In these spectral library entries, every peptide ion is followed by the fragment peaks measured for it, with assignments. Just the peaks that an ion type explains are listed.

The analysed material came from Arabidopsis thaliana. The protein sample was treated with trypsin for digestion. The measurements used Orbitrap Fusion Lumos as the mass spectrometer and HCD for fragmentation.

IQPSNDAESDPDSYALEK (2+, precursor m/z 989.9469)
136.076 ... 0.137 "Imm-Y"
157.096 ... 0.078 "internal PS-CO"
185.091 ... 0.125 "internal PS"
225.121 ... 0.125 "b2-NH3"
242.149 ... 0.320 "b2"
258.144 ... 0.111 "y2-H2O"
276.153 ... 0.112 "y2"
389.237 ... 0.134 "y3"
414.161 ... 0.405 "internal PSND"
460.275 ... 0.182 "y4"
710.372 ... 0.171 "y6"
869.370 ... 0.306 "y16^2"
922.448 ... 1.000 "y8"
1037.470 ... 0.149 "y9"
1124.510 ... 0.234 "y10"
1253.553 ... 0.203 "y11"
1324.605 ... 0.204 "y12"
1737.737 ... 0.288 "y16"
P(correct): 0.99